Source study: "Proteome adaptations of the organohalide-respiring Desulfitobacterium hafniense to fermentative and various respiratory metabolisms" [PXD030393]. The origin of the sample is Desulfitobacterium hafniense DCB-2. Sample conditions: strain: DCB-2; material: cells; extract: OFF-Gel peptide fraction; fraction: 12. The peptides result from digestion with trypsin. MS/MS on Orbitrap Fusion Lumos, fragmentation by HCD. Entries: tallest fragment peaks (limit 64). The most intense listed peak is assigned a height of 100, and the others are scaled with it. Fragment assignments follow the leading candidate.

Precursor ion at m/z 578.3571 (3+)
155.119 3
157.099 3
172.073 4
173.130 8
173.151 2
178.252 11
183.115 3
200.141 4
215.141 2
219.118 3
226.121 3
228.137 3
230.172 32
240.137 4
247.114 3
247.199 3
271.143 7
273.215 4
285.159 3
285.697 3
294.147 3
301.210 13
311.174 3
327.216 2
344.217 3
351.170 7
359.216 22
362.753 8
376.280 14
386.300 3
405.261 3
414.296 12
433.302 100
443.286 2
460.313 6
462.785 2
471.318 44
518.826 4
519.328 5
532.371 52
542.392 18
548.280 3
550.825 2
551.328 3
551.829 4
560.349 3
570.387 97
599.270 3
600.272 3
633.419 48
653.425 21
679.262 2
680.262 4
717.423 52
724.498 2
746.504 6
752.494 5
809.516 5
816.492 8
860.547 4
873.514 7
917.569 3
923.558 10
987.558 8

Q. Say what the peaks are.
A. 157.099: internal GV; 172.073: internal GN; 200.141: internal NL-CO; 215.141: internal LT; 219.118: internal VM[Oxidation]-CO; 228.137: internal NL; 230.172: whole tag; 247.114: internal VM[Oxidation]; 271.143: internal VGN; 273.215: a1; 285.159: internal GNL; 301.210: b1; 376.280: y1; 386.300: a2; 414.296: b2; 433.302: y2; 471.318: b3; 532.371: y3; 542.392: a4; 570.387: b4; 633.419: y4; 653.425: b5-CH4SO; 717.423: b5; 746.504: y5; 752.494: b6-CH4SO; 809.516: b7-CH4SO; 816.492: b6; 860.547: y6; 873.514: b7; 917.569: y7; 923.558: b8-CH4SO; 987.558: b8

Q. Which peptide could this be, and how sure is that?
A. [TMT6plex]-ALGVM[Oxidation]VGNLTVGK[TMT6plex]
Estimated confidence: confident

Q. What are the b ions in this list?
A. b1, b2, b3, b4, b5, b6, b7 and b8.

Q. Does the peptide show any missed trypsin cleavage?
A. No missed sites.